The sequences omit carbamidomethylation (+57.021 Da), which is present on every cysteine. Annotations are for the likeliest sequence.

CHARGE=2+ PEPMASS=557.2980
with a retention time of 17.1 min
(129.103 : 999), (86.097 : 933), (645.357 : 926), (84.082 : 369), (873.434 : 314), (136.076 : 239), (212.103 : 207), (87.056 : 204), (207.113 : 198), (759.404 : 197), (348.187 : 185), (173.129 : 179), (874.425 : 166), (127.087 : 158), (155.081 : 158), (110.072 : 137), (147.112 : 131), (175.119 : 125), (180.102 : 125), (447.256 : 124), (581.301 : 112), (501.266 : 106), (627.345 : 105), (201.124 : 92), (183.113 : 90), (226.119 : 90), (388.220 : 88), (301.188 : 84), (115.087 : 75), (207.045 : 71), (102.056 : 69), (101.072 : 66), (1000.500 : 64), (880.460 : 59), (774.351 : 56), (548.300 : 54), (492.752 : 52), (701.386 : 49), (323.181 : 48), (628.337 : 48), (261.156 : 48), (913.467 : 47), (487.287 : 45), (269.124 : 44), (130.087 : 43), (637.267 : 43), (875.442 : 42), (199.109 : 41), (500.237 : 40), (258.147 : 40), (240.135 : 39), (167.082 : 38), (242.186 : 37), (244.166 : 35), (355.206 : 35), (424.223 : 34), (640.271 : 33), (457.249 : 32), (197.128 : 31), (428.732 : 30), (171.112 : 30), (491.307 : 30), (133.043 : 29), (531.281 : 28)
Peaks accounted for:
147.11: y1 +K
261.16: y2 +N
348.19: y3 +S
447.26: y4 +V
548.30: y5 +T
645.36: y6 +P
323.18: y6(2+)
759.40: y7 +N
428.73: y8(2+) +P
913.47: y9 +G
457.25: y9(2+)
1000.50: y10 +S
201.12: b2 +LS
258.15: b3 +G
129.10: y1-H2O
130.09: y1-NH3
531.28: y5-NH3
627.35: y6-H2O
628.34: y6-NH3
183.11: b2-H2O
240.14: b3-H2O
173.13: a2
127.09: internal GP-CO
155.08: internal GP
171.11: internal PT-CO
199.11: internal PT
212.10: internal PN
269.12: internal GPN
84.08: imm K-NH3
86.10: imm L/I
87.06: imm N
ID: LSGPNPTVSNK
Assignment confidence: almost certain, 99%
Mods: none; Error: -1.0 ppm; Bonds covered: 10 of 10; Neutral mass: 1112.581 Da; Order not shown by the fragments: none

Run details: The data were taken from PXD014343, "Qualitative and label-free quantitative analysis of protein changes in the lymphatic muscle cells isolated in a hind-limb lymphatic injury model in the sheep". Taxonomy: Ovis aries. Digestion was done with trypsin. Which instrument? Q Exactive.